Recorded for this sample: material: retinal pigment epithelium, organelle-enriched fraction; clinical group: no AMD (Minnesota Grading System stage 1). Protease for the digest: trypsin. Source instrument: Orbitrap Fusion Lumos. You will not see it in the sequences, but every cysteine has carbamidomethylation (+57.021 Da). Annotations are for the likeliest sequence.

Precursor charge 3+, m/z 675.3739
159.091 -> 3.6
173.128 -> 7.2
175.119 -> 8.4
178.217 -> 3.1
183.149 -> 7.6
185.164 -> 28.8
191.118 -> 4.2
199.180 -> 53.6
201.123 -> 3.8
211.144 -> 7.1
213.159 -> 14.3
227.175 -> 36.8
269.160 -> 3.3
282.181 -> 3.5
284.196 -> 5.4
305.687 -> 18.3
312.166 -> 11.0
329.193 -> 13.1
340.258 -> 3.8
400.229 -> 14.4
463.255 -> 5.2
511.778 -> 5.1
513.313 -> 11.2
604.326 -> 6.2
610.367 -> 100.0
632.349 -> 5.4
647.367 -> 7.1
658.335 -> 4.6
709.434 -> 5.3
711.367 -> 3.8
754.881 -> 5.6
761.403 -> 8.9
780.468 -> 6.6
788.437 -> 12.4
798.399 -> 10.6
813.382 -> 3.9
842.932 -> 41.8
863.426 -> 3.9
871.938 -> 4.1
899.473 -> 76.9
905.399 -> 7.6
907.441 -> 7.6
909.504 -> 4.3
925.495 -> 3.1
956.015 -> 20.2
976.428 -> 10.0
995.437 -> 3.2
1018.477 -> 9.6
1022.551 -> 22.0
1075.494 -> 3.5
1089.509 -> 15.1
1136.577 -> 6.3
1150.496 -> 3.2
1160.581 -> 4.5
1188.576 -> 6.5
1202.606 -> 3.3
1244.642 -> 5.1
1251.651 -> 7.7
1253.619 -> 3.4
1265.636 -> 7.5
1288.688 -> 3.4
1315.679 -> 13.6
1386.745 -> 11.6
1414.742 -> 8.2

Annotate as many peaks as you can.
175.119 is y1, 183.149 is int. PL-CO, 199.180 is a2, 211.144 is int. PL, 227.175 is b2, 282.181 is int. PLA, 305.687 is y6^2+, 312.166 is y3-NH3, 329.193 is y3, 340.258 is b3, 400.229 is y4, 511.778 is y10-H2O^2+, 513.313 is y5, 610.367 is y6, 709.434 is y7, 761.403 is y14^2+, 780.468 is y8, 842.932 is y15^2+, 899.473 is y16^2+, 909.504 is y9, 925.495 is b17^2+, 956.015 is y17^2+, 1022.551 is y10-H2O, 1136.577 is y11-H2O, 1244.642 is b10, 1251.651 is y12, 1315.679 is b11, 1386.745 is a12, 1414.742 is b12

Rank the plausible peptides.
ILIYNRPNMEAVPLAPGR
Certainty: 0.99
Further peaks fit a co-eluting peptide: LVAFSSGVENPHGVWAVTR, 3+, precursor 676.02. Ions: 213.159 is b2, 284.196 is b3, 632.349 is y5, 788.437 is y7, 1265.636 is y11